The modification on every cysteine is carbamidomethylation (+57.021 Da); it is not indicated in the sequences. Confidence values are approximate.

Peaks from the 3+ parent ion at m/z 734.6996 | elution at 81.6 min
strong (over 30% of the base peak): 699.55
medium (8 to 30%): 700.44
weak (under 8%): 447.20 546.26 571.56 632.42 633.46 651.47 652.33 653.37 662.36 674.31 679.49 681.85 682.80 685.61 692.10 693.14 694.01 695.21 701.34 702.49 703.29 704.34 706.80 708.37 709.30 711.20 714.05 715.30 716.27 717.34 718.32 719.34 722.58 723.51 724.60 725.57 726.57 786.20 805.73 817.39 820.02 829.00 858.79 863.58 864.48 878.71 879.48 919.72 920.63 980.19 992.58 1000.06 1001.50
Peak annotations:
632.42 y6+
817.39 y8+ +NA
829.00 y16++
878.71 y17++ +V
1001.50 y19++ +FV
633.46 y6+ isotope
Top candidate: SLFVVGEFGGNDYNAPLFAGK (prob. 0.90)
Mods: none | Chemical formula: C103H148N24O30 | Calculated mass: 2201.0793 Da | Mass error: -1.1 ppm | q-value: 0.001 | Measured neutral mass: 2201.077 Da | Peptide ends: one end was not made by the enzyme

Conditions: Enzyme: trypsin. Fragmentation method: CID. Expect fragment mass errors of up to 0.5 m/z.